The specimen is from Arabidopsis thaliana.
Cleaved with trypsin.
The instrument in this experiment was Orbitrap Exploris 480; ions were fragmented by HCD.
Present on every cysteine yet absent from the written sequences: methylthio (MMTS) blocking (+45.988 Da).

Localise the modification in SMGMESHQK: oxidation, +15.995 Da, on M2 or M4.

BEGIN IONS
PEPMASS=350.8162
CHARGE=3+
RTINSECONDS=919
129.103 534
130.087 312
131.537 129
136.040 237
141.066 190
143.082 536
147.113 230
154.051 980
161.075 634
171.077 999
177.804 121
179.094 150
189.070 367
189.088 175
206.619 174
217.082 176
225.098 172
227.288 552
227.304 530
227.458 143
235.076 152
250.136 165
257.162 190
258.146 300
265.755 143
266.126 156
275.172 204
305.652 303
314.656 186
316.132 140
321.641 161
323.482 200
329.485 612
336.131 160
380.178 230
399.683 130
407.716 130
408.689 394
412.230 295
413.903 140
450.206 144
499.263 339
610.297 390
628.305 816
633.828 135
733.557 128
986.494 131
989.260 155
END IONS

Position of the modification: M2. Written out: SM[Oxidation]GMESHQK. The ion evidence from b2 at 235.076, y6^2+ at 380.178 and y7^2+ at 408.689 matches a modified M2 and not a modification on M4.

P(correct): 99%
What each peak is: 171.077: b2-CH4SO | 628.305: y5 | 329.485: precursor-CH4SO^3+ | 129.103: y1-H2O | 408.689: y7^2+ | 610.297: y5-H2O | 499.263: y4 | 130.087: y1-NH3 | 305.652: y5-H2O^2+ | 258.146: y2-NH3 | 412.230: y3 | 147.113: y1 | 380.178: y6^2+ | 275.172: y2 | 257.162: y2-H2O | 314.656: y5^2+ | 206.619: y3^2+ | 250.136: y4^2+ | 235.076: b2 | 399.683: y7-H2O^2+